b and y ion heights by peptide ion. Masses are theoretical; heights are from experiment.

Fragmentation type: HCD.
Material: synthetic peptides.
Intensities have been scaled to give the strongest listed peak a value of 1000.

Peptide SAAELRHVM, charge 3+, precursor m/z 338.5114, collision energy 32
[
m/z:150.06, y:857, ann:y1
m/z:159.08, y:637, ann:b2
m/z:249.13, y:289, ann:y2
m/z:386.19, y:324, ann:y3
m/z:428.23, y:176, ann:y7^2
m/z:542.29, y:425, ann:y4
m/z:628.34, y:157, ann:b6
m/z:655.37, y:1000, ann:y5
m/z:784.41, y:734, ann:y6
m/z:855.45, y:260, ann:y7
]

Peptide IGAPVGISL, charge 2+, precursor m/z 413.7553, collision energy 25
[
m/z:132.10, y:390, ann:y1
m/z:171.11, y:120, ann:b2
m/z:219.13, y:1000, ann:y2
m/z:242.15, y:37, ann:b3
m/z:339.20, y:32, ann:b4
m/z:438.27, y:75, ann:b5
m/z:495.29, y:415, ann:b6
m/z:585.36, y:30, ann:y6
m/z:608.38, y:235, ann:b7
m/z:695.41, y:37, ann:b8
]

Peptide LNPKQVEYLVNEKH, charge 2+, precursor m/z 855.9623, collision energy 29
[
m/z:156.08, y:584, ann:y1
m/z:228.13, y:163, ann:b2
m/z:284.17, y:103, ann:y2
m/z:413.21, y:49, ann:y3
m/z:453.28, y:110, ann:b4
m/z:486.76, y:14, ann:b8^2
m/z:527.26, y:161, ann:y4
m/z:543.30, y:11, ann:b9^2
m/z:581.34, y:126, ann:b5
m/z:592.84, y:12, ann:b10^2
m/z:626.33, y:110, ann:y5
m/z:629.82, y:25, ann:y10^2
m/z:649.86, y:9, ann:b11^2
m/z:680.41, y:77, ann:b6
m/z:693.87, y:88, ann:y11^2
m/z:714.38, y:11, ann:b12^2
m/z:739.41, y:85, ann:y6
m/z:742.40, y:1000, ann:y12^2
m/z:778.43, y:12, ann:b13^2
m/z:799.42, y:99, ann:y13^2
m/z:809.45, y:45, ann:b7
m/z:902.47, y:126, ann:y7
m/z:972.51, y:36, ann:b8
m/z:1031.52, y:184, ann:y8
m/z:1085.60, y:52, ann:b9
m/z:1130.58, y:225, ann:y9
m/z:1184.67, y:55, ann:b10
m/z:1258.64, y:208, ann:y10
m/z:1298.71, y:23, ann:b11
m/z:1386.74, y:44, ann:y11
m/z:1427.75, y:35, ann:b12
m/z:1483.79, y:78, ann:y12
m/z:1555.85, y:47, ann:b13
]

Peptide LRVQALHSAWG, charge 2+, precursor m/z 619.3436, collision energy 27
[
m/z:262.12, y:247, ann:y2
m/z:333.16, y:39, ann:y3
m/z:409.75, y:367, ann:b7^2
m/z:420.19, y:39, ann:y4
m/z:453.27, y:603, ann:b8^2
m/z:488.79, y:1000, ann:b9^2
m/z:497.32, y:38, ann:b4
m/z:557.25, y:110, ann:y5
m/z:581.83, y:506, ann:b10^2
m/z:681.44, y:275, ann:b6
m/z:741.37, y:23, ann:y7
m/z:818.50, y:236, ann:b7
m/z:905.53, y:73, ann:b8
m/z:976.57, y:188, ann:b9
]

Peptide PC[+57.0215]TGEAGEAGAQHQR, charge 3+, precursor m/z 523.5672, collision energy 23
[
m/z:258.09, y:330, ann:b2
m/z:303.18, y:104, ann:y2
m/z:348.68, y:141, ann:y6^2
m/z:359.14, y:86, ann:b3
m/z:384.20, y:410, ann:y7^2
m/z:440.24, y:106, ann:y3
m/z:512.75, y:128, ann:y10^2
m/z:605.78, y:294, ann:y12^2
m/z:633.76, y:99, ann:b13^2
m/z:656.31, y:1000, ann:y13^2
m/z:696.35, y:151, ann:y6
m/z:736.32, y:455, ann:y14^2
m/z:802.30, y:180, ann:b8
]

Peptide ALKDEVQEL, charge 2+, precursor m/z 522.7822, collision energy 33
[
m/z:132.10, y:1000, ann:y1
m/z:185.13, y:231, ann:b2
m/z:261.14, y:159, ann:y2
m/z:313.22, y:99, ann:b3
m/z:392.71, y:93, ann:b7^2
m/z:428.25, y:251, ann:b4
m/z:487.26, y:91, ann:y8^2
m/z:557.29, y:507, ann:b5
m/z:656.36, y:724, ann:b6
m/z:784.42, y:388, ann:b7
m/z:860.44, y:227, ann:y7
m/z:913.46, y:188, ann:b8
]

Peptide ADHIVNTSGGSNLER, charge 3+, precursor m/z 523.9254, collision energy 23
[
m/z:175.12, y:54, ann:y1
m/z:187.07, y:3, ann:b2
m/z:266.15, y:16, ann:y4^2
m/z:304.16, y:85, ann:y2
m/z:309.66, y:63, ann:y5^2
m/z:324.13, y:45, ann:b3
m/z:325.67, y:32, ann:b6^2
m/z:338.17, y:51, ann:y6^2
m/z:366.69, y:104, ann:y7^2
m/z:376.19, y:134, ann:b7^2
m/z:410.20, y:141, ann:y8^2
m/z:417.25, y:124, ann:y3
m/z:419.71, y:74, ann:b8^2
m/z:437.21, y:78, ann:b4
m/z:448.22, y:28, ann:b9^2
m/z:460.73, y:47, ann:y9^2
m/z:476.73, y:30, ann:b10^2
m/z:520.24, y:19, ann:b11^2
m/z:531.29, y:178, ann:y4
m/z:536.28, y:113, ann:b5
m/z:577.27, y:7, ann:b12^2
m/z:618.32, y:147, ann:y5
m/z:633.81, y:12, ann:b13^2
m/z:650.33, y:159, ann:b6
m/z:675.34, y:268, ann:y6
m/z:692.35, y:11, ann:y13^2
m/z:698.33, y:4, ann:b14^2
m/z:732.36, y:1000, ann:y7
m/z:751.37, y:180, ann:b7
m/z:819.40, y:254, ann:y8
m/z:838.41, y:54, ann:b8
m/z:895.43, y:29, ann:b9
m/z:920.44, y:25, ann:y9
m/z:952.45, y:18, ann:b10
m/z:1039.48, y:5, ann:b11
]

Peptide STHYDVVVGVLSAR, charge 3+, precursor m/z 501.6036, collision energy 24
[
m/z:175.12, y:24, ann:y1
m/z:223.64, y:42, ann:y4^2
m/z:246.16, y:47, ann:y2
m/z:273.17, y:48, ann:y5^2
m/z:301.68, y:19, ann:y6^2
m/z:302.62, y:5, ann:b5^2
m/z:326.15, y:16, ann:b3
m/z:333.19, y:365, ann:y3
m/z:351.22, y:141, ann:y7^2
m/z:352.16, y:26, ann:b6^2
m/z:400.75, y:4, ann:y8^2
m/z:401.69, y:60, ann:b7^2
m/z:446.27, y:655, ann:y4
m/z:451.22, y:44, ann:b8^2
m/z:479.74, y:88, ann:b9^2
m/z:489.21, y:19, ann:b4
m/z:529.27, y:36, ann:b10^2
m/z:545.34, y:172, ann:y5
m/z:585.81, y:3, ann:b11^2
m/z:602.36, y:1000, ann:y6
m/z:604.24, y:64, ann:b5
m/z:629.33, y:4, ann:b12^2
m/z:701.43, y:354, ann:y7
m/z:703.30, y:487, ann:b6
m/z:800.50, y:9, ann:y8
m/z:802.37, y:657, ann:b7
m/z:901.44, y:81, ann:b8
m/z:958.46, y:228, ann:b9
m/z:1057.53, y:59, ann:b10
]

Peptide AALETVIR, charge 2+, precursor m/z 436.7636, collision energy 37
[
m/z:143.08, y:302, ann:b2
m/z:175.12, y:460, ann:y1
m/z:244.66, y:3, ann:y4^2
m/z:256.17, y:59, ann:b3
m/z:288.20, y:140, ann:y2
m/z:385.21, y:4, ann:b4
m/z:387.27, y:154, ann:y3
m/z:488.32, y:1000, ann:y4
m/z:617.36, y:942, ann:y5
m/z:730.45, y:449, ann:y6
m/z:801.48, y:76, ann:y7
]

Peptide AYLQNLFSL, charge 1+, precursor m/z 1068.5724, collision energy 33
[
m/z:219.13, y:64, ann:y2
m/z:235.11, y:1000, ann:b2
m/z:348.19, y:570, ann:b3
m/z:366.20, y:60, ann:y3
m/z:476.25, y:124, ann:b4
m/z:590.29, y:296, ann:b5
m/z:703.38, y:521, ann:b6
m/z:850.45, y:40, ann:b7
]